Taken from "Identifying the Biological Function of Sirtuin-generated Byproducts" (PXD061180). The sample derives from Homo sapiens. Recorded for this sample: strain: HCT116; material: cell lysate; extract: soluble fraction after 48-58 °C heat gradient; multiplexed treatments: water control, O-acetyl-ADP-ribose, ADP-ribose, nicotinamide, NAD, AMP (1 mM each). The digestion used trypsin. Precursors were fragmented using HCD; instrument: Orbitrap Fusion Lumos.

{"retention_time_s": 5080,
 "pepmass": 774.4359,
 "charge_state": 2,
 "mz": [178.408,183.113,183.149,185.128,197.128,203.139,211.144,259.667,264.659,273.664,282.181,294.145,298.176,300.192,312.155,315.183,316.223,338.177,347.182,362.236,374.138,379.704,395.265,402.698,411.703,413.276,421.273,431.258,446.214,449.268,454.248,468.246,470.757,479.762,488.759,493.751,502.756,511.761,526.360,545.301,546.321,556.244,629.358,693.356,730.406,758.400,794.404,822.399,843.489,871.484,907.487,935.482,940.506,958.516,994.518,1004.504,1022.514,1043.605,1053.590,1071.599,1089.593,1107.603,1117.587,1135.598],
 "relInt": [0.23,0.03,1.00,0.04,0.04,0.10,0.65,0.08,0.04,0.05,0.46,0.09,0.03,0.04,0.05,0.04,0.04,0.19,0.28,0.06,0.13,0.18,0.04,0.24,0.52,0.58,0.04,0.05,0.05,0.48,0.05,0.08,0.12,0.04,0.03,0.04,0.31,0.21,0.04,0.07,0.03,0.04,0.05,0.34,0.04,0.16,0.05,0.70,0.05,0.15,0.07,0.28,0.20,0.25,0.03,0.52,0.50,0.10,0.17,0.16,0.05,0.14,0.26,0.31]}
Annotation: 185.128 (y2-H2O), 203.139 (y2), 282.181 (int. PIA), 298.176 (int. SLP), 316.223 (y3), 362.236 (b1), 374.138 (int. PM[Oxidation]E), 395.265 (y4-H2O), 413.276 (y4), 421.273 (a2), 431.258 (b2-H2O), 449.268 (b2), 526.360 (y5), 546.321 (b3), 629.358 (b4-CH4SO), 693.356 (b4), 758.400 (b5-CH4SO), 794.404 (a5), 822.399 (b5), 871.484 (b6-CH4SO), 907.487 (a6), 935.482 (b6), 958.516 (b7-CH4SO), 994.518 (a7), 1004.504 (b7-H2O), 1022.514 (b7), 1071.599 (b8-CH4SO), 1107.603 (a8), 1117.587 (b8-H2O), 1135.598 (b8)
Leading candidate: [TMTpro]-GSPM[Oxidation]EISLPIAL
Est. probability: 0.99
Competing matches: nothing close
Chemical formula: C63[13C]7H119N13[15N]2O21S
Mass error: -1.9 ppm
Intensity explained: 53%
Bond coverage: 10 of 11
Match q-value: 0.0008
Source protein: Leukotriene A-4 hydrolase (LTA4H, P09960)
Protein's organism: Homo sapiens
Measured neutral mass: 1546.857 Da
Termini: one end was not made by the enzyme
Stretches of unproven order: A11-L12